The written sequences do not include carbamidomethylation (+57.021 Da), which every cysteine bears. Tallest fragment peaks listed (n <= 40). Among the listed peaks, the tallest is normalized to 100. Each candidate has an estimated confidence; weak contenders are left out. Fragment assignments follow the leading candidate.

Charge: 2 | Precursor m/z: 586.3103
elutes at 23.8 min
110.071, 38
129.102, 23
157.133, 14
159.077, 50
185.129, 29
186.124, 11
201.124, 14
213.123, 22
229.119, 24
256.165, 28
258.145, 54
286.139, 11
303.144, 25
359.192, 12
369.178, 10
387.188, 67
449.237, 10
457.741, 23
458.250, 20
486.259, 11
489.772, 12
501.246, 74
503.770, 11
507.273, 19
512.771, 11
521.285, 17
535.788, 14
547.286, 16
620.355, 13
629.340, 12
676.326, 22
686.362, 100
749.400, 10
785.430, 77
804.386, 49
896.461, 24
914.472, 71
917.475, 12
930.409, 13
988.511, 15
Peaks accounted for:
- imm H, 110.071
- b2, 159.077
- GK internal, 186.124
- VE-CO internal, 201.124
- VE internal, 229.119
- b3, 258.145
- GVE internal, 286.139
- y2, 303.144
- a4, 359.192
- b4-H2O, 369.178
- b4, 387.188
- y8²⁺, 457.741
- b5, 486.259
- y4, 501.246
- b10²⁺, 503.770
- y9²⁺, 507.273
- y10²⁺, 535.788
- y5, 629.340
- y6, 686.362
- y7, 785.430
- y8-H2O, 896.461
- y8, 914.472
Proposed sequence: TGVEVGKPTHF
Reliability: 0.99
Modified residues: none | Calculated mass: 1170.6033 Da | Precursor error: +2.3 ppm | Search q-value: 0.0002 | From protein: Filamin-C (Flnc, Q8VHX6) | Residues: 881-891 | Protein's organism: Mus musculus | Peptide ends: one end was not made by the enzyme

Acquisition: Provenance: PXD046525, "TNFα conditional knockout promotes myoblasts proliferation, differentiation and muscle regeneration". The biological source of the sample is Mus musculus. Sample conditions: material: primary myoblasts; genotype: floxed control (Tnf flox); time: 2 days differentiation; extract: cytoplasmic protein fraction. The digest was prepared with trypsin. The instrument in this experiment was Orbitrap Exploris 480; ions were fragmented by HCD.